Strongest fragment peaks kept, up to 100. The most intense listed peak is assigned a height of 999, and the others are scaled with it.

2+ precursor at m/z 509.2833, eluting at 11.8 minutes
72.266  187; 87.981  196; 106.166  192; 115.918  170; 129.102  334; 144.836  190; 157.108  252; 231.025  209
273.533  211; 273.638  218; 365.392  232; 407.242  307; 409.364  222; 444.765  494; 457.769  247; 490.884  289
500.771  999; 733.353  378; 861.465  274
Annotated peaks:
- y6, 733.353
- y7 +K, 861.465
- b6^2, 407.242
- precursor-NH3^2, 500.771
Top hit: RKPQFRGE
Match confidence: 90%
Mods: none
Formula: C44H72N16O12
Calculated monoisotopic mass: 1016.5516 Da
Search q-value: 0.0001
Taxon: Bacillus atrophaeus
Measured neutral mass: 1016.552 Da

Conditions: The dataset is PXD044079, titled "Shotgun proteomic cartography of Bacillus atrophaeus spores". Sample source (organism): Bacillus atrophaeus ATCC 9372. Digestion: trypsin. The mass spectrometer used for acquisition was Q Exactive HF.